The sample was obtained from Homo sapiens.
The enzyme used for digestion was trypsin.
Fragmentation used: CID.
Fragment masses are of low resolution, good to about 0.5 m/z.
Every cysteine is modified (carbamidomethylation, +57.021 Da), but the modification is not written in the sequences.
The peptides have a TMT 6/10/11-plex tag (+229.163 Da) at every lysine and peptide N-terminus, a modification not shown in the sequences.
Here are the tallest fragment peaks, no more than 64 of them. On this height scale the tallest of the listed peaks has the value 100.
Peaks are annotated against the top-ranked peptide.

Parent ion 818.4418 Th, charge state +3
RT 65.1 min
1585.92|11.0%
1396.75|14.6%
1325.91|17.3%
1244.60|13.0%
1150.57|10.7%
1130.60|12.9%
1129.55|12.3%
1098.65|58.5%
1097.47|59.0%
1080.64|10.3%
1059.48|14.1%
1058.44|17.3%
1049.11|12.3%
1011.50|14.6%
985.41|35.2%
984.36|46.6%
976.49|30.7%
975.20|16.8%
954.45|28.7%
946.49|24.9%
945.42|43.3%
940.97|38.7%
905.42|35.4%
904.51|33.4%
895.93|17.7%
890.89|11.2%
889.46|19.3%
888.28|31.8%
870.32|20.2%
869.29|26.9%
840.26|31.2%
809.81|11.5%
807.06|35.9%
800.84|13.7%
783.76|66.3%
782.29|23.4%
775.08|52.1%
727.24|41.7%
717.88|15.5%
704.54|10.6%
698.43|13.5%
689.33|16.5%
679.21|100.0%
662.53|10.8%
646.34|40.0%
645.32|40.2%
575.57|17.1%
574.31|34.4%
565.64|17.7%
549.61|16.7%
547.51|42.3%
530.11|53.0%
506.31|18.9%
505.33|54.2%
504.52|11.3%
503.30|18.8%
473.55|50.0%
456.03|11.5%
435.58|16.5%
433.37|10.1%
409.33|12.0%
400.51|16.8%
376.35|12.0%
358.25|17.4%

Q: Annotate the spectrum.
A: b1 = 358.25, b5++ = 409.33, y4 = 503.30, b2 = 505.33, b2 M+1 = 506.31, y10++ = 549.61, y5 or a3 = 574.31, y6 = 645.32, b10++ = 679.21, b4 = 689.33, y13++ = 698.43, y7 = 782.29, b12-H2O++ = 783.76, y8 = 869.29, b14-H2O++ = 895.93, b14++ = 905.42, b15++ = 940.97, b6 = 945.42, b6 M+1 = 946.49, y18++ = 975.20, b16++ = 976.49, y9 = 984.36, y9 M+1 = 985.41, b7 = 1058.44, b7 M+1 = 1059.48, y10 = 1097.47, b8 = 1129.55

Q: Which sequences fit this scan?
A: QFPSQQIANILDSHAATLNR
Estimated confidence: 0.99

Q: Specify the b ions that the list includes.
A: b1, b2, b4, b5, b6, b7, b8, b10, b14, b15 and b16.

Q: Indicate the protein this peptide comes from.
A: Acetyl-CoA carboxylase 1 (ACACA, Q13085), residues 935 to 954.

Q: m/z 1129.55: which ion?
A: The peak at m/z 1129.55 comes from b8, that is, the first 8 residues (QFPSQQIA), charge 1+.

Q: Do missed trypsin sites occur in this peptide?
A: No missed cleavages.